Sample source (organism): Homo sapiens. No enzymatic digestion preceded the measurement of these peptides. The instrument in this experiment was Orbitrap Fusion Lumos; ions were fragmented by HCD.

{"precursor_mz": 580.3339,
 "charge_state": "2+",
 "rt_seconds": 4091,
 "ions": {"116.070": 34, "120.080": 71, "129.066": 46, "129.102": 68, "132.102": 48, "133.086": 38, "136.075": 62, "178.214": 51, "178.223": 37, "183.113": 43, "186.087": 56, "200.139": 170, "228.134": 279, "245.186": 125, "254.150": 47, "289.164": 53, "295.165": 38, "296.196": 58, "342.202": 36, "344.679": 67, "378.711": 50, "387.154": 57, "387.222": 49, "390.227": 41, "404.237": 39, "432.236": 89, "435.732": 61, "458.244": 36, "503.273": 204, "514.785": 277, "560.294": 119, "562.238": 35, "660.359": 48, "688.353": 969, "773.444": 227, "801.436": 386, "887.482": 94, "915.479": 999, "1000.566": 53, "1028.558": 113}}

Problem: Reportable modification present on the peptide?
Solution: No reportable modification.

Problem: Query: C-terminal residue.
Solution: Leucine or isoleucine (L/I)

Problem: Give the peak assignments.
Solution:
132.102: y(1)
245.186: y(2)
432.236: b(3)
503.273: b(4)
560.294: b(5)
688.353: b(6)
344.679: b(6)^2+
801.436: b(7)
915.479: b(8)
458.244: b(8)^2+
1028.558: b(9)
514.785: b(9)^2+
342.202: y(3)-NH3
404.237: a(3)
660.359: a(6)
773.444: a(7)
887.482: a(8)
1000.566: a(9)
129.066: internal AG
186.087: internal GQ
200.139: internal IN-CO
228.134: internal IN
120.080: immonium F

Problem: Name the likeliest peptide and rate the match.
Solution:
* RQFAGQINLL	high, 99%